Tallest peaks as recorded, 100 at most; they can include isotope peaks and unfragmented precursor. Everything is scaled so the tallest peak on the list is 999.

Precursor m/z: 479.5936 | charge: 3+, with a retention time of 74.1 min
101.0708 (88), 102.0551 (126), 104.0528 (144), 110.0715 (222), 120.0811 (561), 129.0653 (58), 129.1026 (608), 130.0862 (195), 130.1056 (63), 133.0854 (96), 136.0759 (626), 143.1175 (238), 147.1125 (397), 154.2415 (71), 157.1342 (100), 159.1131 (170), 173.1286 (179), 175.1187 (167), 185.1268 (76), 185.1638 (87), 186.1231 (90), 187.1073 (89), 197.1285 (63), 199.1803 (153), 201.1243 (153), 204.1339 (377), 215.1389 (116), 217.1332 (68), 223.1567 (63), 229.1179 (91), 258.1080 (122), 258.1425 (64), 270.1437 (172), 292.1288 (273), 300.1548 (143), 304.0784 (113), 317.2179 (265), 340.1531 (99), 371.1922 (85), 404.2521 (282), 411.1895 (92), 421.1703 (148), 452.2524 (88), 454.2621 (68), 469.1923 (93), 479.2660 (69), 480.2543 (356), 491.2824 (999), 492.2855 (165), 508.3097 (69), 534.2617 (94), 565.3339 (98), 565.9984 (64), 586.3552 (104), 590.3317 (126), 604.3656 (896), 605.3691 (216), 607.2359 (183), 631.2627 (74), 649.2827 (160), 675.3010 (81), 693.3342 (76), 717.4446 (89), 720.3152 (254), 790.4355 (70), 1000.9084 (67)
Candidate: YQEIDAILSSLGK - near certain, 99%
Mods: none
Calculated monoisotopic mass: 1435.7559 Da
Error: +2.2 ppm
Matched intensity: 65%
Cleavages seen: 11 of 12
Precursor neutral mass: 1435.759 Da
Order not fixed by the main ion series: Y1-Q2
Labelled peaks: 147.1125 (y1); 204.1339 (y2); 317.2179 (y3); 159.1131 (y3(2+)); 404.2521 (y4); 491.2824 (y5); 604.3656 (y6); 717.4446 (y7); 292.1288 (b2); 421.1703 (b3); 534.2617 (b4); 649.2827 (b5); 720.3152 (b6); 129.1026 (y1-18); 130.0862 (y1-17); 186.1231 (y2-18); 187.1073 (y2-17); 586.3552 (y6-18); 157.1342 (int. AI-28); 173.1286 (int. LS-28); 185.1268 (int. AI); 201.1243 (int. LS); 229.1179 (int. ID); 258.1080 (int. QE); 258.1425 (int. SLG); 300.1548 (int. IDA); 371.1922 (int. QEI); 101.0708 (imm. Q); 102.0551 (imm. E); 136.0759 (imm. Y); 130.1056 (y1-18 13C); 492.2855 (y5 13C); 605.3691 (y6 13C)

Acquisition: The sample was prepared from Maribacter sp. MAR_2009_72. Recorded for this sample: strain: MAR_2009_72 (DSM 29384); material: cells; medium: HaHa_100V with 0.3 g/L casamino acids; treatment: galactose; dose: 2 g/L; time: harvest at OD600 0.25. Digestion protease: trypsin. Acquisition: HCD on Q Exactive HF.